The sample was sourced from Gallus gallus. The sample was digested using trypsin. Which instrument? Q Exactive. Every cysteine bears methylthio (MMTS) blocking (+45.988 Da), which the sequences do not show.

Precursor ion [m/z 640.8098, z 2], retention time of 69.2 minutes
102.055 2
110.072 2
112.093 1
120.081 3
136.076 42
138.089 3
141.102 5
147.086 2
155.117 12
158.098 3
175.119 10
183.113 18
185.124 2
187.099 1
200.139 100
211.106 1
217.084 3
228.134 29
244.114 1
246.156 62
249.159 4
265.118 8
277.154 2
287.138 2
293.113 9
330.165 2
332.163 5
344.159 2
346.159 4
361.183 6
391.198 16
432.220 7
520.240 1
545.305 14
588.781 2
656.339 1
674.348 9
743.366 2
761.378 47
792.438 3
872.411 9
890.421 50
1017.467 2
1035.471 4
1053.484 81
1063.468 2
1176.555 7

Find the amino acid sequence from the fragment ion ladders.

The precursor is at m/z 640.8098, its charge is 2+, and its neutral mass is 1279.605 Da.

Series: y; read from: C-terminus; start: water plus a proton (19.018):
y1 175.119: +156.101 = R
y2 246.156: +71.037 = A
y3 361.183: +115.027 = D
y4 432.220: +71.037 = A
y5 545.305: +113.085 = L/I
y6 674.348: +129.043 = E
y7 761.378: +87.030 = S
y8 890.421: +129.043 = E
y9 1053.484: +163.063 = Y
The gap from the last y ion to the whole peptide (MH+) is 227.13, which corresponds to possibly A + R, or L/I + N, or Q + V (order not shown)

The b-ion series, read from the N-terminus, with a start of 1.007 (one proton):
b2 228.134: +227.127 = possibly A + R, or L/I + N, or Q + V (order not shown)
b3 391.198: +163.064 = Y
b4 520.240: +129.042 = E
b ion 1035.471: +515.231 = a gap of unknown composition
Subtracting water and the last b ion from MH+: 227.13 = possibly A + R, or L/I + N, or Q + V (order not shown)

Together the steps give <227.127>YESELADAR, with each open stretch written as its mass. Leu and Ile weigh the same, so both are written L.

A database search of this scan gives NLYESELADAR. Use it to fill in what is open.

227.127 Da is NL, whose residues add up to 227.127.
Peptide mass: 1279.604 Da (calculated).

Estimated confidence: almost certain, 99%
Assignments: 200.139 [a2], 1053.484 [y9], 246.156 [y2], 890.421 [y8], 761.378 [y7], 136.076 [imm(Y)], 228.134 [b2], 391.198 [b3], 545.305 [y5], 175.119 [y1], 674.348 [y6], 872.411 [y8-H2O], 293.113 [internal-YE], 265.118 [internal-YE-CO], 432.220 [y4], 361.183 [y3], 249.159 [internal-LY-CO], 1035.471 [b9], 217.084 [internal-ES], 102.055 [imm(E)], 344.159 [y3-NH3], 743.366 [y7-H2O], 277.154 [internal-LY], 330.165 [internal-SEL], 211.106 [b2-NH3], 656.339 [y6-H2O], 520.240 [b4]